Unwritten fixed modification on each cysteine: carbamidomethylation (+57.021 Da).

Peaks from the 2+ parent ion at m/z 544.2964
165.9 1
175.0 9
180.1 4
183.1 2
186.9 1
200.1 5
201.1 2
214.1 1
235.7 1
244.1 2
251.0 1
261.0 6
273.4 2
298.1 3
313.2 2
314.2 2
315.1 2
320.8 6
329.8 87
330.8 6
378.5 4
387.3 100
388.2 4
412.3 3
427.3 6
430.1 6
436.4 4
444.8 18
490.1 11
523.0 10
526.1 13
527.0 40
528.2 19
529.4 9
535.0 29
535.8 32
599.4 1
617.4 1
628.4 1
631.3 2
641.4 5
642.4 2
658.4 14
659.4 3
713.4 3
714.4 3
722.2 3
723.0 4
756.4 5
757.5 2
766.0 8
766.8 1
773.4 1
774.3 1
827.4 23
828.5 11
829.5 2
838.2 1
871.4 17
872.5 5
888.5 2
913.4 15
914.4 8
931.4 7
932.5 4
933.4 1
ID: AQDDLTLRR [confident]
Formula: C44H78N16O16
Monoisotopic mass: 1086.5782 Da
Error: +0.1 ppm
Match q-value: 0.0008
Protein match: RelA-associated inhibitor (PPP1R13L, Q8WUF5)
Protein positions: 236-244
Taxon: Homo sapiens
Neutral mass: 1086.578 Da
What each peak is: 387.3 is y6++, 329.8 is y5++, 535.0 is parent-H2O++, 444.8 is y7++, 871.4 is y7-NH3+, 913.4 is b8+, 658.4 is y5+, 526.1 is b5-NH3+, 175.0 is y1+, 914.4 is b8+ iso1, 430.1 is b4+, 427.3 is y3-NH3+, 200.1 is b2+, 872.5 is y7-NH3+ iso1, 756.4 is y6-NH3+, 641.4 is y5-NH3+, 659.4 is y5+ iso1, 298.1 is b3-NH3+, 183.1 is b2-NH3+, 757.5 is y6-NH3+ iso1, 314.2 is y2-NH3+, 642.4 is y5-NH3+ iso1

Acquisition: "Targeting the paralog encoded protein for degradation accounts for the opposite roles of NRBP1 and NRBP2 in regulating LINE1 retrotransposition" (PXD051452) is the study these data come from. The sample was prepared from Homo sapiens. Conditions of this sample: strain: MCF-7; material: cells; extract: immunoprecipitate, in-gel trypsin digest. The peptides come from proteins digested with trypsin. Fragment m/z values are accurate only to about 0.5.